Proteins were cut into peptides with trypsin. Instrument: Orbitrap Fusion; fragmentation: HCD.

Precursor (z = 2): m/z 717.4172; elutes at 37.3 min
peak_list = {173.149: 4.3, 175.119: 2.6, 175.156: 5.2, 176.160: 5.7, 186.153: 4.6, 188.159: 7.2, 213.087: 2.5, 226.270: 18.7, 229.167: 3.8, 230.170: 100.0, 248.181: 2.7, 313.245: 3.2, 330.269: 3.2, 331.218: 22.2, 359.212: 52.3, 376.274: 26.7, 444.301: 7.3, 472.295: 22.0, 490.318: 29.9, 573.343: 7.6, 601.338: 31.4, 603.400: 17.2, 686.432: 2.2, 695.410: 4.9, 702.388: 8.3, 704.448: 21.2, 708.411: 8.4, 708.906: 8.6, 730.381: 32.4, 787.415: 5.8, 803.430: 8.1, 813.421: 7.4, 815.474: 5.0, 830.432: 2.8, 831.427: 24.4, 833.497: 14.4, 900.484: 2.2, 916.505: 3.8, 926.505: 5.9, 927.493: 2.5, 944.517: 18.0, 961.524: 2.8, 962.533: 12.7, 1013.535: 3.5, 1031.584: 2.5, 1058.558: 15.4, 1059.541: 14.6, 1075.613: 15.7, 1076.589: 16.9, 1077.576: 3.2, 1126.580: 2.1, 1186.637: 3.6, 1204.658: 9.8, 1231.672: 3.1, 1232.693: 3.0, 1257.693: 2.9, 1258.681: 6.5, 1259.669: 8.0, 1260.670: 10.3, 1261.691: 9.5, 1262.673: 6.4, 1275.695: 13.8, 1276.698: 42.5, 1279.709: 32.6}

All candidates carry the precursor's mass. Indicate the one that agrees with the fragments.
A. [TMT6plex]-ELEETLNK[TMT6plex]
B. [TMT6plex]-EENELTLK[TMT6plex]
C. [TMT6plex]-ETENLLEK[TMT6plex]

Candidate A: [TMT6plex]-ELEETLNK[TMT6plex]. A count of matched b and y ions gives 14 for A, 4 for B and 4 for C.

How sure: 99%
Assignments:
m/z 230.170: whole tag
m/z 331.218: a1
m/z 359.212: b1
m/z 376.274: y1
m/z 444.301: a2
m/z 472.295: b2
m/z 490.318: y2
m/z 573.343: a3
m/z 601.338: b3
m/z 603.400: y3
m/z 686.432: y4-18
m/z 702.388: a4
m/z 704.448: y4
m/z 708.411: precursor-18^2
m/z 708.906: precursor-17^2
m/z 730.381: b4
m/z 803.430: a5
m/z 813.421: b5-18
m/z 815.474: y5-18
m/z 831.427: b5
m/z 833.497: y5
m/z 926.505: b6-18
m/z 944.517: b6
m/z 962.533: y6
m/z 1058.558: b7
m/z 1075.613: y7